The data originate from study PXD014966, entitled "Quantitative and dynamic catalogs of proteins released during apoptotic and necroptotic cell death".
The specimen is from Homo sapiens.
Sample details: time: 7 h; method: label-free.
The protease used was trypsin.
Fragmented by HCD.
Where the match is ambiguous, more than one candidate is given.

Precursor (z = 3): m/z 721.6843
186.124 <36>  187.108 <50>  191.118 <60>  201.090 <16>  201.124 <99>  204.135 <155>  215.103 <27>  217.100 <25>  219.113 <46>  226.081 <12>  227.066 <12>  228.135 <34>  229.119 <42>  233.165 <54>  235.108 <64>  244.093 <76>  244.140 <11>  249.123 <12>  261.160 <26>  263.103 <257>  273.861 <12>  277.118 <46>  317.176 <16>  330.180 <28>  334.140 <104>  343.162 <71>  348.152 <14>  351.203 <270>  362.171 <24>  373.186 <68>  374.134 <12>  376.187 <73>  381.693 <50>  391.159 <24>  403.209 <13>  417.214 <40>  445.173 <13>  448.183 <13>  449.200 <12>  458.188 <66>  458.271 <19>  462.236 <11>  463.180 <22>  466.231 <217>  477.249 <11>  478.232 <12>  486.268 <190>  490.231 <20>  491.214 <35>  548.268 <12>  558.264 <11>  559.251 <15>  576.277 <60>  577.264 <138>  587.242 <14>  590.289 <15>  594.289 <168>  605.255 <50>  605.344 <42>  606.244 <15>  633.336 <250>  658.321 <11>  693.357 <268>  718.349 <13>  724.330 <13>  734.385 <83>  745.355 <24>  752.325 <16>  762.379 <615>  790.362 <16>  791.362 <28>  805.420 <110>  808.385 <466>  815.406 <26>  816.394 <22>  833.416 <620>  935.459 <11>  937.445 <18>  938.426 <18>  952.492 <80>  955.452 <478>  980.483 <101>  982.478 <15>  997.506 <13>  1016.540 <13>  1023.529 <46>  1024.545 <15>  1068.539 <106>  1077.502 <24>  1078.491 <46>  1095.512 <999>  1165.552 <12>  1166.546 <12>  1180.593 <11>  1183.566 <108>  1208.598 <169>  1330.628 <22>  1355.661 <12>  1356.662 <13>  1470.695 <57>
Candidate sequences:
- RSELFEAFDLFDVQDFGK [99%]
Modifications: none
Formula: C100H143N23O31
Error: -0.4 ppm
Share of listed intensity explained: 94%
Cleavages seen: 15 of 17
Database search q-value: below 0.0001
Precursor neutral mass: 2162.031 Da
Fragment annotation:
m/z 204.14: y2
m/z 351.20: y3
m/z 466.23: y4
m/z 594.29: y5
m/z 693.36: y6
m/z 808.39: y7
m/z 955.45: y8
m/z 478.23: y8^2+
m/z 1068.54: y9
m/z 1183.57: y10
m/z 1330.63: y11
m/z 244.14: b2
m/z 373.19: b3
m/z 486.27: b4
m/z 633.34: b5
m/z 762.38: b6
m/z 381.69: b6^2+
m/z 833.42: b7
m/z 417.21: b7^2+
m/z 980.48: b8
m/z 1095.51: b9
m/z 1208.60: b10
m/z 1355.66: b11
m/z 1470.70: b12
m/z 186.12: y2-H2O
m/z 187.11: y2-NH3
m/z 449.20: y4-NH3
m/z 576.28: y5-H2O
m/z 577.26: y5-NH3
m/z 791.36: y7-NH3
m/z 937.45: y8-H2O
m/z 938.43: y8-NH3
m/z 1165.55: y10-H2O
m/z 1166.55: y10-NH3
m/z 745.36: b6-NH3
m/z 815.41: b7-H2O
m/z 816.39: b7-NH3
m/z 1077.50: b9-H2O
m/z 1078.49: b9-NH3
m/z 458.27: a4
m/z 605.34: a5
m/z 734.39: a6
m/z 805.42: a7
m/z 952.49: a8
m/z 191.12: int AF-CO
m/z 201.12: int DL-CO
m/z 215.10: int DV
m/z 219.11: int AF
m/z 228.14: int VQ
m/z 229.12: int DL
m/z 233.17: int LF-CO
m/z 235.11: int FD-CO
m/z 244.09: int QD
m/z 249.12: int FE-CO
m/z 261.16: int LF
m/z 263.10: int FD
m/z 277.12: int FE
m/z 334.14: int AFD
m/z 343.16: int DVQ
m/z 362.17: int FDV
m/z 376.19: int FDL
m/z 391.16: int QDF
m/z 448.18: int QDFG
m/z 458.19: int DVQD
m/z 463.18: int EAFD
m/z 490.23: int FDVQ
m/z 491.21: int DLFD
m/z 1356.66: b11 M+1